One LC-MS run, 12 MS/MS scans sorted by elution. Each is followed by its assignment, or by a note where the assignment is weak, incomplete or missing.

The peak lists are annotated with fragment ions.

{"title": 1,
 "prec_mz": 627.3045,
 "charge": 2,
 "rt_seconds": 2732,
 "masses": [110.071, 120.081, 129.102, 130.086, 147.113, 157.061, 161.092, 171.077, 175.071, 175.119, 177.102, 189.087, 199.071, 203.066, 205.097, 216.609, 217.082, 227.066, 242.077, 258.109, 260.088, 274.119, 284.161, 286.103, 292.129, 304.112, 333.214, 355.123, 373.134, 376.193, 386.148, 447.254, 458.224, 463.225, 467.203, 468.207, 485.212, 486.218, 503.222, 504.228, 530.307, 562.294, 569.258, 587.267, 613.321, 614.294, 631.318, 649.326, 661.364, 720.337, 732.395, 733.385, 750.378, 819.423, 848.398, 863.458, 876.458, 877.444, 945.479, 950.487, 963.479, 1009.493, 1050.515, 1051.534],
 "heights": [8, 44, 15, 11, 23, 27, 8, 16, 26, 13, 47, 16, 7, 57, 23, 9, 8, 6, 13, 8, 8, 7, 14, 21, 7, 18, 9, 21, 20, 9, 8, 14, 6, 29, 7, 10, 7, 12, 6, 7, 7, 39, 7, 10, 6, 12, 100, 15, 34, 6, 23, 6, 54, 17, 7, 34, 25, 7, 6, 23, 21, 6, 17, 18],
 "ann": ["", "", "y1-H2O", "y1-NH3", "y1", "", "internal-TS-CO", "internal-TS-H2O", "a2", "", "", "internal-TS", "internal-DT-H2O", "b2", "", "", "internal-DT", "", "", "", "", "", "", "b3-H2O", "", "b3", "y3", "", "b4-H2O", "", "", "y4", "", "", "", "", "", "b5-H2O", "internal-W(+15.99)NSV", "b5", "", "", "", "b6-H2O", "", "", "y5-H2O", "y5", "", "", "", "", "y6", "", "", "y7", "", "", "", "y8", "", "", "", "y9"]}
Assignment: SDTSLTW(+15.99)NSVK (0.90)
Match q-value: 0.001 | Organism: Homo sapiens

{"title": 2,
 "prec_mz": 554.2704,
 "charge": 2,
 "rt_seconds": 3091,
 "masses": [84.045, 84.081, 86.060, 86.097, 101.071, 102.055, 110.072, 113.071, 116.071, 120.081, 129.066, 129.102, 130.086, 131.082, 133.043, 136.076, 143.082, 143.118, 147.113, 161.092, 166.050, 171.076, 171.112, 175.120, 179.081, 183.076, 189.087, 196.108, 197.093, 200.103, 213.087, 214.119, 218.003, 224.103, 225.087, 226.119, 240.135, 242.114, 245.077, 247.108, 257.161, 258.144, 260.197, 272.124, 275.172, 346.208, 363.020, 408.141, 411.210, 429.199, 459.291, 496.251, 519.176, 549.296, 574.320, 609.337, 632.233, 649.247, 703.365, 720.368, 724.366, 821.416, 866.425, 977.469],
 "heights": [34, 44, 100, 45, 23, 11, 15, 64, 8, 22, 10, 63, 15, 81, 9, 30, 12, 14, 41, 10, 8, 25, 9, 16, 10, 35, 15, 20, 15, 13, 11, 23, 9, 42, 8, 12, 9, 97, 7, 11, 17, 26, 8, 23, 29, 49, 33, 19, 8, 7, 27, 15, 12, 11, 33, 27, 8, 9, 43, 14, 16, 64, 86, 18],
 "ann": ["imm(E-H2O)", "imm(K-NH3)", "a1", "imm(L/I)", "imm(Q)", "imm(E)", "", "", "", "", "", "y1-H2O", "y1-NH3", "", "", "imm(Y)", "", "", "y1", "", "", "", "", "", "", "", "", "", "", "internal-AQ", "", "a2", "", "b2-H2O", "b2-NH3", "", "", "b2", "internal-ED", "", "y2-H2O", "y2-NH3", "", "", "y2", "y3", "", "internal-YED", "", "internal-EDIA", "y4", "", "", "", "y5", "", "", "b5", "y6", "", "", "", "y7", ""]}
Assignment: (+42.01)-AQYEDIAQK (0.85) / none of these (0.15)
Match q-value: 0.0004 | Organism: Homo sapiens

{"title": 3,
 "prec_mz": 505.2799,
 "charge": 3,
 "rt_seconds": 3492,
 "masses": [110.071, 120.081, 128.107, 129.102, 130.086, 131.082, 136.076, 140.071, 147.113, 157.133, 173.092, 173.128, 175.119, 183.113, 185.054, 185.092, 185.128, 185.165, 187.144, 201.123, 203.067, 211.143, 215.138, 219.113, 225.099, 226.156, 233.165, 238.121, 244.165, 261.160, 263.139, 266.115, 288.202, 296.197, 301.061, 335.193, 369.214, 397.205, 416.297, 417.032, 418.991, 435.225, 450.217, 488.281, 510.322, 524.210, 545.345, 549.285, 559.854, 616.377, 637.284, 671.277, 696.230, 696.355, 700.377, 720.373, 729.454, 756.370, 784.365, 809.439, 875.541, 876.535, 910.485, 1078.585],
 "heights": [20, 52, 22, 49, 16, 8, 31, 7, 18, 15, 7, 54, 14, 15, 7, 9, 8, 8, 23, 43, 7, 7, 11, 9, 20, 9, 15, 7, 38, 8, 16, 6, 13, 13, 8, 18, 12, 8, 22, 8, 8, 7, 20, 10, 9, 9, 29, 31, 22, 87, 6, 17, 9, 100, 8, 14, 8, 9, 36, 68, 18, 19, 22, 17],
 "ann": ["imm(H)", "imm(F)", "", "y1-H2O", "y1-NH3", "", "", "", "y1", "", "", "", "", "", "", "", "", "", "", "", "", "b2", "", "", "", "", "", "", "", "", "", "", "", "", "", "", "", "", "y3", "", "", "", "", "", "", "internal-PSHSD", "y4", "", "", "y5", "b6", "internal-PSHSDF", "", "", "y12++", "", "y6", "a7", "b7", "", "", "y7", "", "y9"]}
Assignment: LPSHSDFLAELRK at M+1 (0.99)
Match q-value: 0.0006 | Organism: Homo sapiens

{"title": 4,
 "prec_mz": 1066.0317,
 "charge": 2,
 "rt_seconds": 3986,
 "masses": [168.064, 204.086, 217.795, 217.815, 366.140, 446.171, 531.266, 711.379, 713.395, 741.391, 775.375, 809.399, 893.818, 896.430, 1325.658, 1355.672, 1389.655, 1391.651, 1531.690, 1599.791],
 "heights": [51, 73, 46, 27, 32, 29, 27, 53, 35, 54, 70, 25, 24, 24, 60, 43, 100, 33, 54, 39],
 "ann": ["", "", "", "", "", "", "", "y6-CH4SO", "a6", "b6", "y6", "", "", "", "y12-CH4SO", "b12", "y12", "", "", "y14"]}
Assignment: IKEC(+57.02)PIPQFAGNPPM(+15.99)TWK at M+1 (0.50) / IKEC(+57.02)PIPQFAGNPPMTW(+15.99)K at M+1 (0.05) / none of these (0.45)

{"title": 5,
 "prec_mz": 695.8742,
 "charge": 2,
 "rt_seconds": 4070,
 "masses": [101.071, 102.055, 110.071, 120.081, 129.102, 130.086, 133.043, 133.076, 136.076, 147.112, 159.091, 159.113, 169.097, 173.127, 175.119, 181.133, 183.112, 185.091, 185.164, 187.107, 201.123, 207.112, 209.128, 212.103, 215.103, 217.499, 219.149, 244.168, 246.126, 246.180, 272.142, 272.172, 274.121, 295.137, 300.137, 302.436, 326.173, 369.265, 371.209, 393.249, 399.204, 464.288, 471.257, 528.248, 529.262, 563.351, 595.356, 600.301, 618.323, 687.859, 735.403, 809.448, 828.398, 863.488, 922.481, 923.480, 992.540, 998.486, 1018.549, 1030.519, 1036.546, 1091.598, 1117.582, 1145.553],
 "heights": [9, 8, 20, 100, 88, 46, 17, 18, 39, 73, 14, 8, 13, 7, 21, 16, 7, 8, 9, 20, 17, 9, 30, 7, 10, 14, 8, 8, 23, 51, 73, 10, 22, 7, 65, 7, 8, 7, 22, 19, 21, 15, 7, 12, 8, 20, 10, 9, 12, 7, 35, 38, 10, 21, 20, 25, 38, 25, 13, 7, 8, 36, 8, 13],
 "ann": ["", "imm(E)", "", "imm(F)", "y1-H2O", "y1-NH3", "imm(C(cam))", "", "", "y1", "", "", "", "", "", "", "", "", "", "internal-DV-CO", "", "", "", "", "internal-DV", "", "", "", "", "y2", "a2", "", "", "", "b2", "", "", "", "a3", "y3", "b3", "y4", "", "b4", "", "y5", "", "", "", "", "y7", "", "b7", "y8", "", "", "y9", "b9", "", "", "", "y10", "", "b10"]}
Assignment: (+26.02)-C(+57.02)LVEKGDVAFVK (0.85) / none of these (0.15)
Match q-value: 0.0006

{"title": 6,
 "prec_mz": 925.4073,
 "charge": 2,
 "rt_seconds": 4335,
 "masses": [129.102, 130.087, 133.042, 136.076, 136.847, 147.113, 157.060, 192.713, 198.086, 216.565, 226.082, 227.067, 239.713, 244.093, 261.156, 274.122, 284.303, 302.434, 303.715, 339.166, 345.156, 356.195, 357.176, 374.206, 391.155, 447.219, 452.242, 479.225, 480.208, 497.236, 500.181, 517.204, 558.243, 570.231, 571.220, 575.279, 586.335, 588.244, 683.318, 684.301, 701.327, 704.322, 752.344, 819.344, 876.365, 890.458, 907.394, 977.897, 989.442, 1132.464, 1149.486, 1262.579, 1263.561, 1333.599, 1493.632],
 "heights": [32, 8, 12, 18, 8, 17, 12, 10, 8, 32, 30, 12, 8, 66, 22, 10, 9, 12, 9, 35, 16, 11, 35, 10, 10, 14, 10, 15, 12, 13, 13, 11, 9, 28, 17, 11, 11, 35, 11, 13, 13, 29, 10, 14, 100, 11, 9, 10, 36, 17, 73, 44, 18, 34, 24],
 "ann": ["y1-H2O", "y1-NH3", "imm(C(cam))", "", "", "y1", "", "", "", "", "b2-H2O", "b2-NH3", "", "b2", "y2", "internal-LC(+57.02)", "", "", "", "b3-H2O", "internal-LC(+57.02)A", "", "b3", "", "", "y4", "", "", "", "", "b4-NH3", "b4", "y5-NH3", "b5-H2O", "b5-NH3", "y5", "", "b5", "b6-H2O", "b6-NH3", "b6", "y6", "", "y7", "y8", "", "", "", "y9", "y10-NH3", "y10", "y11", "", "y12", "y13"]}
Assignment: (+42.01)-SNLC(+57.02)ALC(+57.02)IGDEQGENK (0.40) / none of these (0.60)

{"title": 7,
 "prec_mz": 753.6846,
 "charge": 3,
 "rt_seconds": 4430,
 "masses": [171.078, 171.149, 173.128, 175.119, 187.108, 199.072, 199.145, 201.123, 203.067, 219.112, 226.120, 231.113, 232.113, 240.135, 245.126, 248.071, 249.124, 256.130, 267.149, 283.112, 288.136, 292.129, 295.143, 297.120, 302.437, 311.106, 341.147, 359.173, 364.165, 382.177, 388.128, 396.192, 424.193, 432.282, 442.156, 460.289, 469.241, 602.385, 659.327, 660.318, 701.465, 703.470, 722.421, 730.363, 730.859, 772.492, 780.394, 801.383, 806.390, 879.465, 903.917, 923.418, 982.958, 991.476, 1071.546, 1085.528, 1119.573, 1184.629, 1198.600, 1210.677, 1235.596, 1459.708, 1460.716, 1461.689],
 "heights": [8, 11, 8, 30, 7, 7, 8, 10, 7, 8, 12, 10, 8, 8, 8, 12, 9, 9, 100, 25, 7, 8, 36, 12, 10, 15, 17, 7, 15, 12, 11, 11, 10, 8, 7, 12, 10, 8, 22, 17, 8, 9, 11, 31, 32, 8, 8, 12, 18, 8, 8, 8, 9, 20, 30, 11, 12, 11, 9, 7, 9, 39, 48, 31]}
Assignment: not identified

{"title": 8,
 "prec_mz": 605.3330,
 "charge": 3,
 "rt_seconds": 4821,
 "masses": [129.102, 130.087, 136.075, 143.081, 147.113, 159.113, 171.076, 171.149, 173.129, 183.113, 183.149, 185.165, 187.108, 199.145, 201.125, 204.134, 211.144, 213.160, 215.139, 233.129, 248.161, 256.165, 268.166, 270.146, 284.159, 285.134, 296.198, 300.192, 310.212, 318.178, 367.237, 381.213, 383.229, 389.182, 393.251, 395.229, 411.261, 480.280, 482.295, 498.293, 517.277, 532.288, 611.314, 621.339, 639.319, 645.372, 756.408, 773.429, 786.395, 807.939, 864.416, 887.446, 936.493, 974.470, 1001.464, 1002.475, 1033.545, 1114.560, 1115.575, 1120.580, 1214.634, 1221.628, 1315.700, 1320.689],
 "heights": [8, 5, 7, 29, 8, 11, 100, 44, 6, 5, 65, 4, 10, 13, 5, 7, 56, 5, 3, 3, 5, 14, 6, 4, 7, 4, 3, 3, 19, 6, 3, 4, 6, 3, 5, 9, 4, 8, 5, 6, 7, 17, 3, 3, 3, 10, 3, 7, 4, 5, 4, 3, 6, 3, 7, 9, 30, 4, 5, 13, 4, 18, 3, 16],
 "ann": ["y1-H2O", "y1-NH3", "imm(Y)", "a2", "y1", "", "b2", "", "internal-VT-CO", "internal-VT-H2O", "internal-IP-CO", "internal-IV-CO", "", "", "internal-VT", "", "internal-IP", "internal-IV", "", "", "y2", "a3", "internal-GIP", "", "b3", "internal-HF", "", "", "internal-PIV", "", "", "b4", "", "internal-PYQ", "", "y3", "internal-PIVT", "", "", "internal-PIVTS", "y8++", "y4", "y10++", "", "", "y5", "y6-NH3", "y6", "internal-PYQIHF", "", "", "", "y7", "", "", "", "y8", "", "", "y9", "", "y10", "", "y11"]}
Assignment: (+26.02)-SGIPIVTSPYQIHFTK (0.80) / none of these (0.20)

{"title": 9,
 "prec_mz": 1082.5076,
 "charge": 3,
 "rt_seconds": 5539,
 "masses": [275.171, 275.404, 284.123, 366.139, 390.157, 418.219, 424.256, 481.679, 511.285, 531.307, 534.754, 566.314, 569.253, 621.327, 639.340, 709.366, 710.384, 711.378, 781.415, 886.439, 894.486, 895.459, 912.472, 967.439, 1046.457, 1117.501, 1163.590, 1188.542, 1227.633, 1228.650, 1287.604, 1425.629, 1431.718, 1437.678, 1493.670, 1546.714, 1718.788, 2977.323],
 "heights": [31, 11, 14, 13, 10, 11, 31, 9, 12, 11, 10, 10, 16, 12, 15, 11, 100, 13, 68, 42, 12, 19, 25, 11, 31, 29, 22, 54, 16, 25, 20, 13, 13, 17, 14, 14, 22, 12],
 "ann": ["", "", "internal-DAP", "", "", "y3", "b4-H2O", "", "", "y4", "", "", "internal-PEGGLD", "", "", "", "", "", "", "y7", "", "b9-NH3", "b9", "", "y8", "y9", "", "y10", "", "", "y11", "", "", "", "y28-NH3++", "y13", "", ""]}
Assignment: QLISGNLDAPEGGLDAM(+15.99)MQVAAC(+57.02)PEEIGWR at M+1 (0.80) / QLISGNLDAPEGGLDAMM(+15.99)QVAAC(+57.02)PEEIGWR at M+1 (0.05) / none of these (0.15)
Organism: Homo sapiens

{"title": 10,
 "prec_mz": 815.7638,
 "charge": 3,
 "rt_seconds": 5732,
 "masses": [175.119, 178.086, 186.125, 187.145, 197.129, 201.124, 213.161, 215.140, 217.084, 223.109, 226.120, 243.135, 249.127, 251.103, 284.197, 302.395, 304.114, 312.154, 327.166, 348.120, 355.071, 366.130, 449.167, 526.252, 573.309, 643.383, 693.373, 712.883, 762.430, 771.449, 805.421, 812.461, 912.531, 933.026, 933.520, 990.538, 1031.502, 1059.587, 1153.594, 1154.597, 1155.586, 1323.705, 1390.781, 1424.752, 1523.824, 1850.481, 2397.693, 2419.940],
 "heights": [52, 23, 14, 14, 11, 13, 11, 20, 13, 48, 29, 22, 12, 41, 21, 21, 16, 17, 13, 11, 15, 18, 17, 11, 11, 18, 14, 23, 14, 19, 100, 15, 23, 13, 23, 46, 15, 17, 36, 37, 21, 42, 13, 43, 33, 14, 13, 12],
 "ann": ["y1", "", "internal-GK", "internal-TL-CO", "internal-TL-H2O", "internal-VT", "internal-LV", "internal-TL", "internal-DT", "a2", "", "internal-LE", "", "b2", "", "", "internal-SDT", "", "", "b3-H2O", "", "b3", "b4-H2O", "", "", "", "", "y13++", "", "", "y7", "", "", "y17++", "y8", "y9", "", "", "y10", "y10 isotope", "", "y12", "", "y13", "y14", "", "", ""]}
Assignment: YSDTLELVVTGLYGKPFLSADR at M+1 (0.99)
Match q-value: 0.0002 | Organism: Homo sapiens

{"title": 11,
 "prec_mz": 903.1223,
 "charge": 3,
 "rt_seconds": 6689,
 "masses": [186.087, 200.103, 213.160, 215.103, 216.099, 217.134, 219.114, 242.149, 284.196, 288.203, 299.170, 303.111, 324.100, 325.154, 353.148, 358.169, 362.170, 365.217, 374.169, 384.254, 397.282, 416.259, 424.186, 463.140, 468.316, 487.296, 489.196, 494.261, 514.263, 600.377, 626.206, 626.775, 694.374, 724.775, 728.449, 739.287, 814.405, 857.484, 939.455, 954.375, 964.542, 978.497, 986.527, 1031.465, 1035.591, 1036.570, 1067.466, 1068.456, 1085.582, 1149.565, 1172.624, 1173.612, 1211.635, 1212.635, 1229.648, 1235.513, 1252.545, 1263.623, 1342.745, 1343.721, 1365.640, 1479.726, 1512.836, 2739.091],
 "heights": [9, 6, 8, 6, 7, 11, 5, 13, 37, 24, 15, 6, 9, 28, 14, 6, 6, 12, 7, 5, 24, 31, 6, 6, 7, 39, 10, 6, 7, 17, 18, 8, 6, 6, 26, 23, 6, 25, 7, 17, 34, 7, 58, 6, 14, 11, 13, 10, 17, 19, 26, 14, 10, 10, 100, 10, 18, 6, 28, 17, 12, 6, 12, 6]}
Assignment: none found

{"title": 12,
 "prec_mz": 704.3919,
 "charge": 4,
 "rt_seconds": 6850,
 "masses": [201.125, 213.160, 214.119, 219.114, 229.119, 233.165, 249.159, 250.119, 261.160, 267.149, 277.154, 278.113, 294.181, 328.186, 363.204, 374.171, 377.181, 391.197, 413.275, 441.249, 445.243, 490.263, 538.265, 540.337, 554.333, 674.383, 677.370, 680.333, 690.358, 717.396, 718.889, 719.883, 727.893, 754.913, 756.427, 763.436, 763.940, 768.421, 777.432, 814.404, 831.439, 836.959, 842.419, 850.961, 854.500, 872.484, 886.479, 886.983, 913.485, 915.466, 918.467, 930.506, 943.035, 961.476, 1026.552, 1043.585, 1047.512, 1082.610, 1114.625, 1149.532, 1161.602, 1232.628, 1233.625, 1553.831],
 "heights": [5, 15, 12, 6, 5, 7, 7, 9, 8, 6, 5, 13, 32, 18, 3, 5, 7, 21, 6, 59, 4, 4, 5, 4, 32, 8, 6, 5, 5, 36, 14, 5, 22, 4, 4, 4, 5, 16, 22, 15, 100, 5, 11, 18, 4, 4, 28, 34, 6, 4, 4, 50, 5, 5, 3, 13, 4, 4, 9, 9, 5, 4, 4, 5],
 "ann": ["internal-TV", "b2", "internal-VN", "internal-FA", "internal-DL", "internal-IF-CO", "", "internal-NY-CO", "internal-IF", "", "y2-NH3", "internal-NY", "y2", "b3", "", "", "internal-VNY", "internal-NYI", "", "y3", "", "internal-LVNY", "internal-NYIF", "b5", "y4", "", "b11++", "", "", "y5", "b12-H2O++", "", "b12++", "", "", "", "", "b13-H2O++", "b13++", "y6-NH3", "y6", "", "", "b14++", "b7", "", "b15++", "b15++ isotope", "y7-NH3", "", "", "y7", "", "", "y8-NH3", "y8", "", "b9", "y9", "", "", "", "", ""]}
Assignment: IVDLVK(+57.02)ELDRDTVFALVNYIFFK (0.50) / IVDLVKE(+57.02)LDRDTVFALVNYIFFK (0.20) / none of these (0.30)

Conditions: The sample comes from Homo sapiens. Experimental condition: material: wound fluid; clinical group: fingertip amputation wound; treatment: silicone finger cap. Protein cleavage by trypsin. The instrument in this experiment was Q Exactive HF.